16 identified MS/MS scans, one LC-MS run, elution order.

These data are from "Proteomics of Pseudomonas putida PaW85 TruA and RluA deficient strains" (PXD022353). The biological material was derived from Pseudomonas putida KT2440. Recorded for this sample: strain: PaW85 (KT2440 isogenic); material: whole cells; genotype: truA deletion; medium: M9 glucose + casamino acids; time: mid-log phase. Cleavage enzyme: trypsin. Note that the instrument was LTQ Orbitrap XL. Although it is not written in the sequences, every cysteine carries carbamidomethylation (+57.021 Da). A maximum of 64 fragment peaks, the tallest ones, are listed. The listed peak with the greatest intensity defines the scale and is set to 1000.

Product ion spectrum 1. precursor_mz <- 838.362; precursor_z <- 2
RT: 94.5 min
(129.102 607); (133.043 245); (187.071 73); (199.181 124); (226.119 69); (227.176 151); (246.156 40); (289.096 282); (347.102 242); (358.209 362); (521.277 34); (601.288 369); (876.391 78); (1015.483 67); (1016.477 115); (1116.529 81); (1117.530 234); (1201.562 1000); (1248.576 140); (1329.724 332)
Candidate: DACQPLDNAAMDQAR
Match probability: 90%
Modified residues: only the fixed ones
Share of listed intensity explained: 44%
Fragment ions:
133.043  Imm-C(cam)
187.071  b2
246.156  y2
347.102  b3
601.288  y11 2+
876.391  y8
1201.562  y11

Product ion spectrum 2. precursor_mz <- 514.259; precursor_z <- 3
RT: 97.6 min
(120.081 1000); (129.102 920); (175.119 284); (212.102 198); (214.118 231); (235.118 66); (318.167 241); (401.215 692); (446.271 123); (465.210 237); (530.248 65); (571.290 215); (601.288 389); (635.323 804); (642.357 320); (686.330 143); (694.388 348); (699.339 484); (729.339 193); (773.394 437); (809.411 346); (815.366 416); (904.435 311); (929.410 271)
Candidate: RDELGQLQASMHR
Match probability: 99%
Modified residues: none
Share of listed intensity explained: 28%
Fragment ions:
175.119  y1
530.248  y4
571.290  b5
601.288  y5
635.323  y11 2+
699.339  b6
729.339  y6

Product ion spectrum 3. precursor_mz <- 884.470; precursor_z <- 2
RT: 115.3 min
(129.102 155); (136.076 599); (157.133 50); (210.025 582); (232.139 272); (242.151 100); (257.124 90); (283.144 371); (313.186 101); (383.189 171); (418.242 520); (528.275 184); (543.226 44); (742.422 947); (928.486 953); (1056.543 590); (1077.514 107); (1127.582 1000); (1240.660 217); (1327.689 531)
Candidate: AIGAQSLAQGEPQVSVGR
Match probability: 99%
Modified residues: none
Share of listed intensity explained: 73%
Fragment ions:
157.133  a2
232.139  y2
242.151  b3
257.124  GAQ internal
313.186  b4
418.242  y4
528.275  b6
742.422  y7
928.486  y9
1056.543  y10
1127.582  y11
1240.660  y12
1327.689  y13

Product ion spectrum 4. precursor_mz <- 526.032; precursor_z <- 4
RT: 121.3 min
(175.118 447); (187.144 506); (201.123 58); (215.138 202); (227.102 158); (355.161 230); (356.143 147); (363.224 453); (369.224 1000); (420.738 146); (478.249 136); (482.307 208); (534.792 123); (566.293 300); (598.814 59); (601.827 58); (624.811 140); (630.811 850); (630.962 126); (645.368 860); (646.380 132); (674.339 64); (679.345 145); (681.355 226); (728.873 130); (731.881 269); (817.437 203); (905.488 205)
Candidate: KRDTLQYPEEPVYLPPR
Match probability: 99%
Modified residues: none
Share of listed intensity explained: 69%
Fragment ions:
175.118  y1
187.144  TL-CO internal
215.138  TL internal
227.102  PE internal
356.143  PEE internal
369.224  y3
482.307  y4
566.293  b9 2+
598.814  y10 2+
630.811  b10 2+
645.368  y5
679.345  b11 2+
728.873  b12 2+
905.488  b7

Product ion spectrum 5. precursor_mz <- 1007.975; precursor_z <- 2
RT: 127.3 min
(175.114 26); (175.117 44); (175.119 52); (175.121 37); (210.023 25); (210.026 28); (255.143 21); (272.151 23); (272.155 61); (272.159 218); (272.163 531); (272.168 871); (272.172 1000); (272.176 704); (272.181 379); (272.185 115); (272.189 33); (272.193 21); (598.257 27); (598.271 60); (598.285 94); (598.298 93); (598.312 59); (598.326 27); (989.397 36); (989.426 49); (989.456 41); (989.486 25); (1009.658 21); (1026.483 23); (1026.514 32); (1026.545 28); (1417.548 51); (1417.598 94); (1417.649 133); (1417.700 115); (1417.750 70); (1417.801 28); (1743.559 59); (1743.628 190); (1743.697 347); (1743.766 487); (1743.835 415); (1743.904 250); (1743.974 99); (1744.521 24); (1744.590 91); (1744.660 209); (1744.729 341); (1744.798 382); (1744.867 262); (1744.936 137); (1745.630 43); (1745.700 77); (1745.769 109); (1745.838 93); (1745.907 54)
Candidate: (-17.03)-QFRTEQTDTVLDNPDPR
Match probability: 90%
Modified residues: cyclisation to pyroglutamate on the N-terminus
Share of listed intensity explained: 21%
Fragment ions:
175.119  y1
255.143  y2-NH3
272.172  y2
598.298  y5
989.426  b8
1026.514  y9
1417.649  b12
1743.766  b15

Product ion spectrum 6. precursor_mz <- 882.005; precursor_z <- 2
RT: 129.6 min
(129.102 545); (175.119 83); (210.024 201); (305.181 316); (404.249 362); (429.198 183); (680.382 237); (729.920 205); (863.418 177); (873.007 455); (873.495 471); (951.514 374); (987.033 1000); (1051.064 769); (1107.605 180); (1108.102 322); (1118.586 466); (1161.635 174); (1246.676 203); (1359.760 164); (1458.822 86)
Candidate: ITTRFEEAGLKIVASK
Match probability: 90%
Modified residues: none
Share of listed intensity explained: 50%
Fragment ions:
129.102  y1-H2O
305.181  y3
404.249  y4
680.382  b12 2+
729.920  b13 2+
873.007  precursor-H2O 2+
873.495  precursor-NH3 2+
1118.586  b10
1246.676  b11
1359.760  b12
1458.822  b13

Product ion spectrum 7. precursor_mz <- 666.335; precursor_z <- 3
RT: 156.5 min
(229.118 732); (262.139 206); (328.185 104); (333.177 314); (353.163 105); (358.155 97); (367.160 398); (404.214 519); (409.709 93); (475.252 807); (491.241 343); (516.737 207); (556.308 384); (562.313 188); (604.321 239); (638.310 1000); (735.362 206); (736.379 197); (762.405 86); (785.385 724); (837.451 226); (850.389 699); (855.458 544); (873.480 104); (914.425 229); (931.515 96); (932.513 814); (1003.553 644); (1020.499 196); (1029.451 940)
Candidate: AGIDKAPTTLDEFYAAADK
Match probability: 99%
Modified residues: none
Share of listed intensity explained: 58%
Fragment ions:
229.118  ID internal
262.139  y2
333.177  y3
404.214  y4
475.252  y5
556.308  b6
638.310  y6
785.385  y7
837.451  b9-H2O
855.458  b9
914.425  y8
1029.451  y9

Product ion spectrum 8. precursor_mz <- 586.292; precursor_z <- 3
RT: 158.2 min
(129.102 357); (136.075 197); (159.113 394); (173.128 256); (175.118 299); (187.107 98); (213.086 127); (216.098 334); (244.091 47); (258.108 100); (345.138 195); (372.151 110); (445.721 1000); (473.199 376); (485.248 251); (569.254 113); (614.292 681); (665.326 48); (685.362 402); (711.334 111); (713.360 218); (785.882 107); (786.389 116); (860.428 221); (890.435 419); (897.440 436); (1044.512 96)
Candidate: SVVRENPDFVEYFR
Match probability: 99%
Modified residues: none
Share of listed intensity explained: 57%
Fragment ions:
136.075  Imm-Y
159.113  a2
175.118  y1
187.107  b2
213.086  PD internal
216.098  EN-CO internal
244.091  EN internal
485.248  y3
614.292  y4
685.362  b6
713.360  y5
785.882  y12 2+
786.389  y12 2+ iso1
860.428  y6
897.440  b8
1044.512  b9

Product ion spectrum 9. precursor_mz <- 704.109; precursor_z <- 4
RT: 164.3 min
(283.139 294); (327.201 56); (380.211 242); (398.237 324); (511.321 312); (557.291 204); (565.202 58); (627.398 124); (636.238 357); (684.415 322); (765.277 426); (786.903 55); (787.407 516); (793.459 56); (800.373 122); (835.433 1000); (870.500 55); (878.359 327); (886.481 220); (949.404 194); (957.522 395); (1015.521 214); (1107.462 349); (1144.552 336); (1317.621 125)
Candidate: SPADRFIVEEPSTQDAISWGPINRK
Match probability: 90%
Modified residues: none
Share of listed intensity explained: 51%
Fragment ions:
557.291  y15 3+
627.398  y5
684.415  y6
786.903  y14 2+
787.407  b7
835.433  y15 2+
870.500  y7
886.481  b8
957.522  y8
1015.521  b9
1144.552  b10
Apparently also in the isolation window: VVQALPGQPLSAALEADCDR [z=3] - b3 327.201, b4 398.237, b5 511.321, y4 565.202, y5 636.238, y6 765.277, b8 793.459, y7 878.359, y8 949.404

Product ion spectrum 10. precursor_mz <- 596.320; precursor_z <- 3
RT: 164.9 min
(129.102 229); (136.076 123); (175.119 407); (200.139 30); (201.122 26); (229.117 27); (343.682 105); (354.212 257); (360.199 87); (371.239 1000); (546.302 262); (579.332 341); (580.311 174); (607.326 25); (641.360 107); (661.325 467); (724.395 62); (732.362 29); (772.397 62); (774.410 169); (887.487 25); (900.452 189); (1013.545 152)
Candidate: KGLINDMQLIDSVGQR
Match probability: 99%
Modified residues: none
Share of listed intensity explained: 45%
Fragment ions:
175.119  y1
201.122  ID-CO internal
229.117  ID internal
360.199  y3
546.302  y5
641.360  b6
661.325  y6
772.397  b7
774.410  y7
887.487  y8
900.452  b8
1013.545  b9

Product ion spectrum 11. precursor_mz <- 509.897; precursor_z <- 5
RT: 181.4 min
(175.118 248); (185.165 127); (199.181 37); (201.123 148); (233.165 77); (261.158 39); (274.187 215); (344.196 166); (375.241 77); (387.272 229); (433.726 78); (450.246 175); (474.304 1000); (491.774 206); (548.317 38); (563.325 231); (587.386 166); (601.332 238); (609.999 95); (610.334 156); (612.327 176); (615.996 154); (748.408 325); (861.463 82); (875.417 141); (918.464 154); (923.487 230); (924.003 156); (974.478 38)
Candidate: RLDKNNAAVLLVDHQTGLLSLVR
Match probability: 90%
Modified residues: none
Share of listed intensity explained: 55%
Fragment ions:
175.118  y1
201.123  LS internal
274.187  y2
387.272  y3
433.726  b8-NH3 2+
474.304  y4
491.774  b9 2+
548.317  b10 2+
587.386  y5
610.334  b5-NH3
615.996  b17 3+
923.487  b17 2+

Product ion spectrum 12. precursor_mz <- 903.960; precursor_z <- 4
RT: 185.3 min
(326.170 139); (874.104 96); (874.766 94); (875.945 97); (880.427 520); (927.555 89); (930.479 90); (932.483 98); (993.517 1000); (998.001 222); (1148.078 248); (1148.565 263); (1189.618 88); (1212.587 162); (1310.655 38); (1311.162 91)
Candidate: RFQVYGELPVEGGSVMLVDDYGHHPTEVAAVIK
Match probability: 90%
Modified residues: none
Share of listed intensity explained: 87%
Fragment ions:
326.170  PVE internal
874.104  y25 3+
875.945  y16 2+
880.427  b7
927.555  y9
932.483  y17 2+
993.517  b8
998.001  y18 2+
1148.078  y22 2+
1189.618  b10
1212.587  y23 2+
1310.655  y25 2+
1311.162  y25 2+ iso1

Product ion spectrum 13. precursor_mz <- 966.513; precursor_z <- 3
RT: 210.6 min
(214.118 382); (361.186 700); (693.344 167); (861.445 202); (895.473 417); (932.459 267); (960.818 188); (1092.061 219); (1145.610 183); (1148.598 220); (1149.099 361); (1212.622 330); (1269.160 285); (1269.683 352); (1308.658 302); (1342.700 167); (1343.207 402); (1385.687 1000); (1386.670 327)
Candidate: NVFLQLNADKIAGKPENIVENMINGR
Match probability: 90%
Modified residues: none
Share of listed intensity explained: 79%
Fragment ions:
214.118  b2
361.186  b3
693.344  y12 2+
895.473  y24 3+
932.459  y8
1092.061  y20 2+
1145.610  b21-H2O 2+
1148.598  y21 2+
1149.099  y21 2+ iso1
1212.622  y22 2+
1269.160  y23 2+
1342.700  y24 2+
1343.207  y24 2+ iso1
1385.687  y12

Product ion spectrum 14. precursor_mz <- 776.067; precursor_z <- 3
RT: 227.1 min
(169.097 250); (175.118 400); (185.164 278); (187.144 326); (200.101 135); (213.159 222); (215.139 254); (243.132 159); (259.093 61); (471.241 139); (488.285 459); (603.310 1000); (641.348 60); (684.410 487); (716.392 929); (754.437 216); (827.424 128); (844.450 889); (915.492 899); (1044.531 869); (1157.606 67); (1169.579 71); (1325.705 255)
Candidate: LVEELGLCSPALEAQLDALER
Match probability: 99%
Modified residues: only the fixed ones
Share of listed intensity explained: 90%
Fragment ions:
169.097  PA internal
175.118  y1
185.164  a2
200.101  AQ internal
213.159  b2
215.139  EL-CO internal
243.132  EL internal
259.093  EE internal
471.241  b4
488.285  y4
603.310  y5
641.348  b6
716.392  y6
754.437  b7
827.424  y7-NH3
844.450  y7
915.492  y8
1044.531  y9
1157.606  y10
1169.579  b11
1325.705  y12

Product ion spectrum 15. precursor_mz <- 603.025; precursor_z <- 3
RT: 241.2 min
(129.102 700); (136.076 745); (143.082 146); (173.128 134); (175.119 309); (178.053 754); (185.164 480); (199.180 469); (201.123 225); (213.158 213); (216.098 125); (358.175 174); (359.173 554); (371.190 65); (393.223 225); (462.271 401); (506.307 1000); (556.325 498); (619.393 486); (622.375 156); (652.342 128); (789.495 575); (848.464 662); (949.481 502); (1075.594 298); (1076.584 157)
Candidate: (-17.03)-QLLRQPEVAGLIIFAR
Match probability: 85%
Alternatives: (-17.03)-QLLRQPEVAGLILFAR (15%)
The sequence fits with Ile and with Leu.
Modified residues: cyclisation to pyroglutamate on the N-terminus
Share of listed intensity explained: 36%
Fragment ions for the leading candidate:
175.119  y1
393.223  y3
506.307  y4
619.393  y5
622.375  b5
789.495  y7
848.464  b7
1075.594  b10

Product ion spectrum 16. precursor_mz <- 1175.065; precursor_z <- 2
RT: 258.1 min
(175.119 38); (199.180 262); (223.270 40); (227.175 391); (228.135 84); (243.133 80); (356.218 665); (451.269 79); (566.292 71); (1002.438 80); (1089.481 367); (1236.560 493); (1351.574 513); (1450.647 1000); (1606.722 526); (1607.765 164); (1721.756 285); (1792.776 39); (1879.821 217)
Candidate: IIELSADGVVDFSGTYDDYLR at M+1
Match probability: 90%
Modified residues: none
Share of listed intensity explained: 95%
Fragment ions:
175.119  y1
199.180  a2
227.175  b2
243.133  IE internal
356.218  b3
451.269  y3
566.292  y4
1002.438  y8
1089.481  y9
1236.560  y10
1351.574  y11
1450.647  y12
1606.722  y14
1721.756  y15
1792.776  y16
1879.821  y17